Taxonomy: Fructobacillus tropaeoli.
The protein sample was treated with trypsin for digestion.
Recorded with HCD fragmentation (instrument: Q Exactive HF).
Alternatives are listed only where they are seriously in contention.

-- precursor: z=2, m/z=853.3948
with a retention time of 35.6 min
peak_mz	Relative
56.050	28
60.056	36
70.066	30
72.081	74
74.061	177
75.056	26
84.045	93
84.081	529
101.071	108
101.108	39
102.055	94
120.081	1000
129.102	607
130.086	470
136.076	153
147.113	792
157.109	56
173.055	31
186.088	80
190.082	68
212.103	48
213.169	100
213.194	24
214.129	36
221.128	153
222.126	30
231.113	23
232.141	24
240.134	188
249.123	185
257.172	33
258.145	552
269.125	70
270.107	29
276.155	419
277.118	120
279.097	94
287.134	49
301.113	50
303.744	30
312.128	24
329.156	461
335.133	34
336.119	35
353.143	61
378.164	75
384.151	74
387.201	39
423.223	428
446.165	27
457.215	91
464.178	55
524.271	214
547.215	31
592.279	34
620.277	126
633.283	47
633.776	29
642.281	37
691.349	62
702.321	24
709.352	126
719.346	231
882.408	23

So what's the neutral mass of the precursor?
It comes to 1704.775 Da, via (m/z − 1.00728) × 2.

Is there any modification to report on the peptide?
The answer is no.

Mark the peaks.
147.113 y1 +K, 276.155 y2 +E, 423.223 y3 +F, 524.271 y4 +T, 709.352 y6 +GQ, 214.129 b2 +RG, 329.156 b3 +D, 457.215 b4 +Q, 620.277 b5 +Y, 719.346 b6 +V, 882.408 b7 +Y, 642.281 b11^2, 129.102 y1-18, 130.086 y1-17, 258.145 y2-18, 312.128 b3-17, 702.321 b6-17, 633.283 b11-18^2, 633.776 b11-17^2, 592.279 a5, 691.349 a6, 173.055 int GD, 186.088 int GQ, 221.128 int TF-28, 231.113 int TF-18, 249.123 int TF, 269.125 int GQT-18, 277.118 int FE, 279.097 int YD, 287.134 int GQT, 301.113 int GDQ, 336.119 int YDG, 378.164 int VYD, 464.178 int GDQY, 72.081 immonium V, 74.061 immonium T, 84.045 immonium E-18, 84.081 immonium K-17, 101.071 immonium Q, 101.108 immonium K, 102.055 immonium E, 120.081 immonium F, 136.076 immonium Y

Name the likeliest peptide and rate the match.
RGDQYVYDGQTFEK
How sure: confident, 99%

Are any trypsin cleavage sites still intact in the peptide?
Uncut after R1; total 1.

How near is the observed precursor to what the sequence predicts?
The calculated m/z is 853.3945, so the error is +0.4 ppm.

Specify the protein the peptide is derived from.
mRNA degradation ribonuclease J1/J2 (RnjA) (R53137_KAKDMLNK_00523, A0ABN9YNI2), residues 419 to 432 (not unique: other genes encoding it, 1).